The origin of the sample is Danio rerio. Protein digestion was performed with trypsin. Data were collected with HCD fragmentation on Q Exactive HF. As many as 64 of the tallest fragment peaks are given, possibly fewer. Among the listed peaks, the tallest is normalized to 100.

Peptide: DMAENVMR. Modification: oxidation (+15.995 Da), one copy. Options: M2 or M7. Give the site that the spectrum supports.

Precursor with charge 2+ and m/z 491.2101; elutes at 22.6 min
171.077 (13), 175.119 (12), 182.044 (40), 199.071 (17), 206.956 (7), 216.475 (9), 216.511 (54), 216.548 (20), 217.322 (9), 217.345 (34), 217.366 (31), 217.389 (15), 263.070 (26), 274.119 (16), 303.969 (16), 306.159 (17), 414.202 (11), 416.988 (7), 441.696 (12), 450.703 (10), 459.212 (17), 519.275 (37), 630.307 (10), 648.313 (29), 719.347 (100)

y4 at 519.275, y5 at 648.313 and y6 at 719.347 will fit M2 but will not fit M7. Modified at M2: DM(ox)AENVMR.

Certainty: very high
Labelled peaks:
m/z 175.119: y1 +R
m/z 306.159: y2 +M
m/z 519.275: y4 +NV
m/z 648.313: y5 +E
m/z 719.347: y6 +A
m/z 263.070: b2 +DM(ox)
m/z 630.307: y5-H2O
m/z 199.071: b2-CH4SO
m/z 459.212: precursor-CH4SO 2+